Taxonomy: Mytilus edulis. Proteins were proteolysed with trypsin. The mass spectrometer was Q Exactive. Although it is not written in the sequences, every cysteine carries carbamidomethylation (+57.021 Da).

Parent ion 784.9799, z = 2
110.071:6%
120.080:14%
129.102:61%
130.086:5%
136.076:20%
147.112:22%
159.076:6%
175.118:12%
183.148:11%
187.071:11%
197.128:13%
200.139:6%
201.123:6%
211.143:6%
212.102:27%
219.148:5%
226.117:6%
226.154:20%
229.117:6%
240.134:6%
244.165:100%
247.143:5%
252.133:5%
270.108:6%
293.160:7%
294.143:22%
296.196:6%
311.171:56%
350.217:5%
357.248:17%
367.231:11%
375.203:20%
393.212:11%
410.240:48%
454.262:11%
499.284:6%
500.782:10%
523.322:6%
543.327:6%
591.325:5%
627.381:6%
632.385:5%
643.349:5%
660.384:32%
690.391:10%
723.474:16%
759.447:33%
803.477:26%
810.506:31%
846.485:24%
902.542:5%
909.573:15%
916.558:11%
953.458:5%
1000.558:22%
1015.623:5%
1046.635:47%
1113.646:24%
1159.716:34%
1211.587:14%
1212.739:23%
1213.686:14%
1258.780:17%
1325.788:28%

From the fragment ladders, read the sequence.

The precursor ion at m/z 784.9799 carries charge 2+, so its neutral mass is 1567.945 Da.

The y series is read from the C-terminus and starts from water plus a proton (19.018):
y1 147.112: +128.094 = K
y2 244.165: +97.053 = P
y3 357.248: +113.083 = L/I
y? 723.474: +366.226 = a gap (residues unknown)
y? 810.506: +87.032 = S
y? 909.573: +99.067 = V
y? 1046.635: +137.062 = H
y? 1159.716: +113.081 = L/I
y? 1258.780: +99.064 = V
MH+ - last y ion: 310.17 = a gap (residues unknown)

Reading from the N-terminal end, the b series starts at a proton (1.007):
b2 212.102: +211.095 = a gap, perhaps N + P
b3 311.171: +99.069 = V
b4 410.240: +99.069 = V
b5 523.322: +113.082 = L/I
b6 660.384: +137.062 = H
b7 759.447: +99.063 = V
b8 846.485: +87.038 = S
b10 1000.558: +154.073 = a gap, perhaps G + P
b11 1113.646: +113.088 = L/I
b13 1325.788: +212.142 = a gap, perhaps L/I + V
MH+ - H2O - last b ion: 225.15 = a gap, perhaps K + P

Between the cleavages of b 1113.646 and y 357.248, by the precursor mass: 99.07 = V

These steps get as far as [gap 211.095]VVLHVS[gap 154.073]LVLPK, leaving the gaps open. L is written for L/I.

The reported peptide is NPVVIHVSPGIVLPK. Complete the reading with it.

NP accounts for the 211.095 gap (calc. 211.096).
PG accounts for the 154.073 gap (calc. 154.074).
Calculated mass 1567.945 Da; observed 1567.945 Da.

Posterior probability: 99%
Fragment assignments: 147.11: y1 | 244.17: y2 | 357.25: y3 | 723.47: y7 | 810.51: y8 | 909.57: y9 | 1046.64: y10 | 1159.72: y11 | 1258.78: y12 | 212.10: b2 | 311.17: b3 | 410.24: b4 | 523.32: b5 | 660.38: b6 | 759.45: b7 | 846.49: b8 | 1000.56: b10 | 500.78: b10^2 | 1113.65: b11 | 1325.79: b13 | 129.10: y1-H2O | 130.09: y1-NH3 | 226.15: y2-H2O | 293.16: b3-H2O | 294.14: b3-NH3 | 393.21: b4-NH3 | 643.35: b6-NH3 | 632.39: a6 | 183.15: internal-LP-CO | 197.13: internal-PV | 211.14: internal-LP | 296.20: internal-PVV | 350.22: internal-VIH | 367.23: internal-PGIV | 110.07: immonium H